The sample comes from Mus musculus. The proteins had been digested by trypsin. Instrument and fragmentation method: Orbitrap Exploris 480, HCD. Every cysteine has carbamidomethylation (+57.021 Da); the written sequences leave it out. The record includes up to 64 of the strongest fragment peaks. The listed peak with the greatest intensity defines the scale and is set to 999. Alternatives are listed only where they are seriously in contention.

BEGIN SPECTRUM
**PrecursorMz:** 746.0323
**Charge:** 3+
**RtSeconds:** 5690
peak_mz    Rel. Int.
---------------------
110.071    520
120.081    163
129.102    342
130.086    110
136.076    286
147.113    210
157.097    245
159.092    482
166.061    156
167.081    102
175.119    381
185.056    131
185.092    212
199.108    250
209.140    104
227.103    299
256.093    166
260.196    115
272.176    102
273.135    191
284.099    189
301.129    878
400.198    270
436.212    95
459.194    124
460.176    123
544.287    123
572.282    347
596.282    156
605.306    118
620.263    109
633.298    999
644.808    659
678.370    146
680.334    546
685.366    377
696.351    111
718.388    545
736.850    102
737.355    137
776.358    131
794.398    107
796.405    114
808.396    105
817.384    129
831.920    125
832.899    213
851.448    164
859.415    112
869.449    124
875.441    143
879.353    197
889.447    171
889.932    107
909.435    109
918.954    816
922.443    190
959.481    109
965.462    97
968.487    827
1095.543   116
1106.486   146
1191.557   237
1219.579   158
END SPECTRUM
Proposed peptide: YHVSSAAQAGCVVLDEAFRR
Chance of being right: 90%
Other possibilities: none
Modifications: only the fixed ones; Formula: C96H150N30O30S; Monoisotopic mass: 2235.0855 Da; Bonds covered: 7 of 19; Species: Mus musculus; Observed mass: 2235.075 Da
Fragment matches: 301.129 b2 | 968.487 y18^2 | 918.954 y17^2 | 110.071 imm H | 175.119 y1 | 136.076 imm Y | 400.198 b3 | 273.135 a2 | 889.447 y7-17 | 120.081 imm F | 678.370 y5 | 875.441 y16^2 | 831.920 y15^2 | 796.405 y14^2 | 959.481 y18-18^2
Probably mixed in: SFSHLLPSPEPSPEGSYVGQHSQGLGGHYADSYLK [z=5] - 147.113 y1 | 260.196 y2 | 572.282 b5 | 685.366 b6 | 696.351 y6 | 859.415 y7 | 869.449 b8 | 1095.543 b10